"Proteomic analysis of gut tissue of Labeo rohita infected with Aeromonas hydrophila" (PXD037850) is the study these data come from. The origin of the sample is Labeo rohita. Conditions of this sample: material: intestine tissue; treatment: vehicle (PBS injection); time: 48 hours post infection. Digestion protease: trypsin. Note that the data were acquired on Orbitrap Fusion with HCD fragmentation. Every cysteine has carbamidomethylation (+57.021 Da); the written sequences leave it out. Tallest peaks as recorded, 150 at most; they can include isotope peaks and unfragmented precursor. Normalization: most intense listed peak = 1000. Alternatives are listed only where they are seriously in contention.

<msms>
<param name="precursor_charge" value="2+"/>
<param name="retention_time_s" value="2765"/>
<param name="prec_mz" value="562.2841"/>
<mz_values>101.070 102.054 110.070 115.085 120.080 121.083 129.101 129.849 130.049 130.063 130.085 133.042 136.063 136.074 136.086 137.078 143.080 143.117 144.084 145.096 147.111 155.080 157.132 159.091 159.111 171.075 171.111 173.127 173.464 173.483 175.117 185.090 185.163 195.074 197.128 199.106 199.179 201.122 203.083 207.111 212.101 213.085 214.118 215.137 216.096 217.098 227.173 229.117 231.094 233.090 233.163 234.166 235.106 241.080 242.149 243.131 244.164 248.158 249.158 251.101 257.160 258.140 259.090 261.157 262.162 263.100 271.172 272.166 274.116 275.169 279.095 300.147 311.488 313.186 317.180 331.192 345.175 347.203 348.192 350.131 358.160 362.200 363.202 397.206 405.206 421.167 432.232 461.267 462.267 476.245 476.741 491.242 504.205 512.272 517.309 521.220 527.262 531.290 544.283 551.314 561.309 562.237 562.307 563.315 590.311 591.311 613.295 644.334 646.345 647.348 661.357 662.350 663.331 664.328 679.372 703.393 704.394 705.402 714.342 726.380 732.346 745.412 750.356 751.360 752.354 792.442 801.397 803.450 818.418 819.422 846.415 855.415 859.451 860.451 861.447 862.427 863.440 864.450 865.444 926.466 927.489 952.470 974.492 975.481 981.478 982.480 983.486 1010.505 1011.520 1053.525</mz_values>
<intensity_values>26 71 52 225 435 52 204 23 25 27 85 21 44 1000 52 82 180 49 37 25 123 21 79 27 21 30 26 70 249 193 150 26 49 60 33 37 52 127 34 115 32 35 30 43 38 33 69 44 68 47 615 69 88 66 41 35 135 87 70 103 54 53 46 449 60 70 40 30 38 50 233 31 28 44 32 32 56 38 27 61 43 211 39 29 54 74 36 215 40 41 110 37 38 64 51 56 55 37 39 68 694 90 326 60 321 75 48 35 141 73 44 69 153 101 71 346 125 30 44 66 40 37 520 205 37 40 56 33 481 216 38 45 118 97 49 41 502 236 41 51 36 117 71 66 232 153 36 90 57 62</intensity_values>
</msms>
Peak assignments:
y1	147.111
y2	248.158
y3	362.200
y4	461.267
y5	590.311
y6	703.393
y7	818.418
y8	981.478
y8^2+	491.242
b2	143.080
b4	421.167
y1-H2O	129.101
y1-NH3	130.085
y3-NH3	345.175
y7-NH3	801.397
a2	115.085
internal AYD	350.131
internal DIE	358.160
internal YDIE	521.220
E immonium	102.054
Y immonium	136.074
Y immonium iso1	137.078
b2 iso1	144.084
y3 iso1	363.202
y4 iso1	462.267
y5 iso1	591.311
y6 iso1	704.394
y6 iso2	705.402
y7 iso1	819.422
y8 iso1	982.480
y8 iso2	983.486
Match: AAYDIEVNTK (very high, 99%)
Modified residues: none
Chemical formula: C49H78N12O18
Calculated monoisotopic mass: 1122.5557 Da
Precursor mass error: -1.8 ppm
Probably co-isolated: LFISTGSSSPK [z=2] - y2 244.164, b2 261.157, y3 331.192, y8 750.356, y9 863.440, y10 1010.505